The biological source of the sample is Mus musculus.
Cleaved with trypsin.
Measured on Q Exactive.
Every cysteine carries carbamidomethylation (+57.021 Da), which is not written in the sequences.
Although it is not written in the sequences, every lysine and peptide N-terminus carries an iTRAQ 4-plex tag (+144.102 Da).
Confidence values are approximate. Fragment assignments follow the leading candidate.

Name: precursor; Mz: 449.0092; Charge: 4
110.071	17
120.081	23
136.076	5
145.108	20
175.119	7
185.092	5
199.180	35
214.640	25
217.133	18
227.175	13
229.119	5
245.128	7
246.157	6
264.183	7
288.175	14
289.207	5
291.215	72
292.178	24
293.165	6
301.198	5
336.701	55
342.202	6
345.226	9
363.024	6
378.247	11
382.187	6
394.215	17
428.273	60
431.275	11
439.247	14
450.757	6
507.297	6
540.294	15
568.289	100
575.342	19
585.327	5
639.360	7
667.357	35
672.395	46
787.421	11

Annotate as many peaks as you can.
110.07 immonium H, 120.08 immonium F, 145.11 whole tag, 199.18 int(IL-CO), 214.64 y(2)²⁺, 217.13 int(PF-CO), 227.18 int(IL), 229.12 int(EV), 245.13 int(PF), 264.18 a(1), 288.18 y(3)²⁺, 291.22 y(1), 292.18 b(1), 336.70 y(4)²⁺, 342.20 int(EVI), 382.19 int(PFH), 394.22 y(5)²⁺, 428.27 y(2), 439.25 b(2), 450.76 y(6)²⁺, 507.30 y(7)²⁺, 540.29 a(3), 568.29 b(3), 575.34 y(3), 639.36 a(4), 667.36 b(4), 672.40 y(4), 787.42 y(5)

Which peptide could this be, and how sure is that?
FFEVILIDPFHK (99%)

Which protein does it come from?
Large ribosomal subunit protein eL15 (Rpl15, Q9CZM2), residues 129 to 140.